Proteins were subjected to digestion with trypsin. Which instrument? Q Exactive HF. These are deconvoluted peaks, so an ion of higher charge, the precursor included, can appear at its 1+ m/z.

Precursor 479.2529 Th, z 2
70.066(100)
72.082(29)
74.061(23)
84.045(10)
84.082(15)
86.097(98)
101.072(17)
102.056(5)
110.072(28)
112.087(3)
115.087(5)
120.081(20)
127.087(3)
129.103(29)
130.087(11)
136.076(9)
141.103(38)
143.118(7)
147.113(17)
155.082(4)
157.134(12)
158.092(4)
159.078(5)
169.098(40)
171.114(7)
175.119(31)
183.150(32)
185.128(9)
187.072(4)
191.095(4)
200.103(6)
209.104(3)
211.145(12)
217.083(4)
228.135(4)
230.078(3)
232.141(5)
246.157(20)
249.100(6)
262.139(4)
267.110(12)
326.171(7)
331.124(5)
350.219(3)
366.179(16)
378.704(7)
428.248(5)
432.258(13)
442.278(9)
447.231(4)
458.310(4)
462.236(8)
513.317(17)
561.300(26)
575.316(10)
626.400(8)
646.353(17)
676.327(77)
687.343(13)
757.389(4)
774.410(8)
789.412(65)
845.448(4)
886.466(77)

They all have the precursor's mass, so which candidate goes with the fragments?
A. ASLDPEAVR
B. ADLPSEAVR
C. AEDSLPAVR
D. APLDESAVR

D, namely APLDESAVR.

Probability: 99%
Fragment assignments: 70.066 [imm. P], 72.082 [imm. V], 84.045 [imm. E-H2O], 86.097 [imm. L/I], 102.056 [imm. E], 112.087 [imm. R-NH3], 141.103 [a2], 143.118 [AV-CO internal], 158.092 [y1-NH3], 159.078 [SA internal], 169.098 [b2], 171.114 [AV internal], 175.119 [y1], 183.150 [PL-CO internal], 211.145 [PL internal], 217.083 [ES internal], 326.171 [PLD internal], 432.258 [y4], 561.300 [y5], 676.327 [y6], 789.412 [y7], 886.466 [y8]